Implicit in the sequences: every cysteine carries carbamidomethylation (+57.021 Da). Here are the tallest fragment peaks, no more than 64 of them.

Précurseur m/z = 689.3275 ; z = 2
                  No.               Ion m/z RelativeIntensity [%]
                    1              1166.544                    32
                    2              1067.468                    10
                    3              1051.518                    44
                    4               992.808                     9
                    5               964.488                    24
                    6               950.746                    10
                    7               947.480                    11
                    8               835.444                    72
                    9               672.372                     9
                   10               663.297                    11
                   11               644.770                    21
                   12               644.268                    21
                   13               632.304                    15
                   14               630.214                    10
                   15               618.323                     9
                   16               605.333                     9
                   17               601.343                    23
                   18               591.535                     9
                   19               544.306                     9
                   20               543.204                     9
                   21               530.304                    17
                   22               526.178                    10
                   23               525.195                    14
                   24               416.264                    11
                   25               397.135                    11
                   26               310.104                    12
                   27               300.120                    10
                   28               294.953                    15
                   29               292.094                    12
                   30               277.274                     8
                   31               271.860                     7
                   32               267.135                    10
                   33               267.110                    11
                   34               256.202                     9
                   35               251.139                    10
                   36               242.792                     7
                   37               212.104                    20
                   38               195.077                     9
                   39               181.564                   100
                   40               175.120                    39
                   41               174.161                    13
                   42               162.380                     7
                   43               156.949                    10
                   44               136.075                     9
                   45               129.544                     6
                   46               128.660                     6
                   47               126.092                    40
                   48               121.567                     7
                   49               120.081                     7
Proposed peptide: NPDSEFSANAK(+42.01)R
Confidence: confident, 99%
PTMs: acetylation on K11 | Formula: C57H88N18O22 | Monoisotopic mass: 1376.6321 Da | Error: +6.1 ppm | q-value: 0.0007 | Protein match: Pre-mRNA-splicing factor ATP-dependent RNA helicase PRP16 (PRP16, P15938) | Protein's organism: Saccharomyces cerevisiae | Precursor neutral mass: 1376.640 Da | Residues the ladder does not order: F6-S7, A10-K11
Annotation: 835.444 [y7+], 1051.518 [y9+], 126.092 [immonium K(ac)-NH3], 175.120 [y1+], 1166.544 [y10+], 964.488 [y8+], 601.343 [y5+], 212.104 [b2+], 530.304 [y4+], 632.304 [y11++], 525.195 [b5-H2O+], 310.104 [b3-NH3+], 416.264 [y3+], 397.135 [b4-NH3+], 526.178 [b5-NH3+], 300.120 [internal PDS], 543.204 [b5+], 195.077 [b2-NH3+], 120.081 [immonium F]

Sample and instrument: Source species: Saccharomyces cerevisiae. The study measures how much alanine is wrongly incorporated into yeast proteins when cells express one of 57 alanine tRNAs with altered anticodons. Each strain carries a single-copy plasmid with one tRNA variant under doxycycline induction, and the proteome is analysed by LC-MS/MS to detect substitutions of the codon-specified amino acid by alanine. Experimental condition: material: cells; medium: medium lacking leucine and uracil. For digestion, trypsin was used. Which instrument and fragmentation? Orbitrap Eclipse and HCD.